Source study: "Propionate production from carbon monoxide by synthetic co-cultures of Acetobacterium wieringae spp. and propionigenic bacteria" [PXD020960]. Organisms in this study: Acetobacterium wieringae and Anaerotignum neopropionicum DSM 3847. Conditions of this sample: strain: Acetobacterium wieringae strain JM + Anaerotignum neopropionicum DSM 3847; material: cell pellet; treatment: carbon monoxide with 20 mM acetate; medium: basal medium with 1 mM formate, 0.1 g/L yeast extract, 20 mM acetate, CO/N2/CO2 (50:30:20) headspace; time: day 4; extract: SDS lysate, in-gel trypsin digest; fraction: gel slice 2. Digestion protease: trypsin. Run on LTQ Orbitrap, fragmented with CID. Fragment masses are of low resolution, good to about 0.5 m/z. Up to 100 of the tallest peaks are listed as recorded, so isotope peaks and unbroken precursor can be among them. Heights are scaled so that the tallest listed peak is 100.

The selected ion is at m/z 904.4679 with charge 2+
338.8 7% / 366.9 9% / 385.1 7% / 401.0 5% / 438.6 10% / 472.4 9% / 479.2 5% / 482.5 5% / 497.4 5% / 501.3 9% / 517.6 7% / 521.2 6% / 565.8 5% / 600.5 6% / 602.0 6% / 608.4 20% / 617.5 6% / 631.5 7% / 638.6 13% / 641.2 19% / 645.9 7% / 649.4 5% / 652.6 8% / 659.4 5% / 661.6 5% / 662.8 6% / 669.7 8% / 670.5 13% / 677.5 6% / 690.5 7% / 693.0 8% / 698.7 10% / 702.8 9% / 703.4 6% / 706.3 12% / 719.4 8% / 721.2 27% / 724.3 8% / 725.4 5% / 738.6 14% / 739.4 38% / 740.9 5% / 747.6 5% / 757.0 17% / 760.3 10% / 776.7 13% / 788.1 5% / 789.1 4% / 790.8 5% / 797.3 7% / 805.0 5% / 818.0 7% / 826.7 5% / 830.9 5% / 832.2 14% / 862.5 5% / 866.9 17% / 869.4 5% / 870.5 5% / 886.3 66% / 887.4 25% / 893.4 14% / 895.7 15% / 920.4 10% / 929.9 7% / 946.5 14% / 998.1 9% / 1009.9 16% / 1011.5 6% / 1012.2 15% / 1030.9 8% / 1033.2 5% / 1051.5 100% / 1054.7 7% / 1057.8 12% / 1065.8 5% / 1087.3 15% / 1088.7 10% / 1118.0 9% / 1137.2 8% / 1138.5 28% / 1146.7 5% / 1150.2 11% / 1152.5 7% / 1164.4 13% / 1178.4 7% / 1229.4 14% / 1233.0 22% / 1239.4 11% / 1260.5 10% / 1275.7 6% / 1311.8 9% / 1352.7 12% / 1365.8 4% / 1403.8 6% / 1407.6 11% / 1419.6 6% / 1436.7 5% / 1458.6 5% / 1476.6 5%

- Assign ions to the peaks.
  385.1 b4, 652.6 b7-18, 670.5 b7, 739.4 b8-18, 895.7 p-18^2+, 1051.5 y8, 1138.5 y9, 1146.7 b11-18, 1239.4 y10, 1352.7 y11, 1407.6 b13

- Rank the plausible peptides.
  AVITALTSPFYNEEPR - 0.99

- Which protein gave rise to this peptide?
  Glucose-6-phosphate isomerase (pgi, A0A5D0WNW3, Acetobacterium wieringae), residues 87 to 102 (other genes whose proteins hold it: 1).

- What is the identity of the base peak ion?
  The ion y8 gives the peak at m/z 1051.5; it corresponds to the last 8 residues (PFYNEEPR), charge 1+.

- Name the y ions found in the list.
  y8, y9, y10 and y11.

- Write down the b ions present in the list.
  b4, b7 and b13.